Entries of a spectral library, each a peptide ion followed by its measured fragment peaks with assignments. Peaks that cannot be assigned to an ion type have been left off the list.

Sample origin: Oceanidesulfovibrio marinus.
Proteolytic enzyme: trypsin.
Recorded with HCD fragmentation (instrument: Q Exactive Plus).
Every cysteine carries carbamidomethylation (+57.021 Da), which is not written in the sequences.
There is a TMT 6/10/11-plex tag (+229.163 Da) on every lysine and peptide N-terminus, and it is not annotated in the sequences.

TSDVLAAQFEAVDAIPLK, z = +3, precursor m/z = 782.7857
101.071	3	immonium Q
120.081	25	immonium F
230.170	14	cleaved tag
271.140	4	AAQ internal
286.139	4	AVD internal
293.710	5	y3²⁺
348.154	10	FEA internal
376.275	26	y1
405.176	6	QFE internal
476.212	4	AQFE internal
489.359	6	y2
586.412	100	y3
632.344	8	b4
699.496	10	y4
745.429	14	b5
770.534	5	y5
816.466	20	b6
885.560	7	y6
887.501	14	b7
956.539	6	y16-NH3²⁺
984.626	3	y7
1015.561	20	b8
1162.632	3	b9
Confidence in the match: 99%

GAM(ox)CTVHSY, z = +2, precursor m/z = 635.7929
110.072	100	immonium H
182.081	3	y1
209.139	3	VH-CO internal
225.098	20	HS internal
230.170	9	cleaved tag
237.134	3	VH internal
269.112	6	y2
358.228	2	b2
388.161	20	y3-H2O
406.171	27	y3
501.739	20	b7²⁺
505.261	4	b3
545.248	7	b8²⁺
603.790	28	parent-CH4SO²⁺
626.781	9	parent-H2O²⁺
665.291	2	b4
702.345	11	b5-CH4SO
748.325	3	b5-H2O
766.342	17	b5
801.411	24	b6-CH4SO
837.417	7	a6
847.392	4	b6-H2O
865.411	30	b6
Confidence in the match: 99%

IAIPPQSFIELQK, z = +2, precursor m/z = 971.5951
120.081	2	immonium F
230.170	21	cleaved tag
315.259	8	a1
323.170	2	PPQ internal
343.254	20	b1
376.275	10	y1
386.296	3	a2
414.291	70	b2
499.380	13	a3
504.334	7	y2
527.375	100	b3
557.272	2	PPQSF internal
617.417	6	y3
624.427	2	b4
659.885	1	y9²⁺
660.384	1	y9²⁺ iso1
670.355	2	PPQSFI internal
708.408	33	y10²⁺
746.461	5	y4
963.086	1	parent-NH3²⁺
1006.615	2	y6
1093.642	2	y7
1221.713	2	y8
1318.759	5	y9
1415.809	51	y10
1528.889	3	y11
1599.924	3	y12
1600.934	3	y12 iso1
Confidence in the match: 99%

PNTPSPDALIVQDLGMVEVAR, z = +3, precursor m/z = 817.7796
175.119	42	y1
213.087	43	PD internal
228.134	16	VQ internal
230.170	33	cleaved tag
244.092	24	QD internal
246.155	24	y2
284.123	41	PDA internal
343.160	30	VQD internal
345.223	28	y3
397.170	11	PSPD internal
474.267	32	y4
542.312	49	b3
550.281	11	y10-H2O²⁺
573.333	29	y5
704.373	24	y6
708.383	13	b5-H2O
726.398	65	b5
761.396	100	y7
874.480	54	y8
938.473	33	b7
989.505	56	y9
1009.514	96	b8
1100.547	15	y10-NH3
1117.565	61	y10
1122.598	86	b9
1216.634	58	y11
1235.682	34	b10
1329.714	14	y12
1334.745	12	b11
Confidence in the match: 99%

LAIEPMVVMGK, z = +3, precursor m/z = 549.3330
104.053	22	immonium M
230.170	42	cleaved tag
343.254	7	b1
376.275	100	y1
414.290	10	b2
433.297	79	y2
527.376	12	b3
564.337	45	y3
656.417	52	b4
663.405	26	y4
884.511	39	b6
983.580	11	b7
Confidence in the match: 99%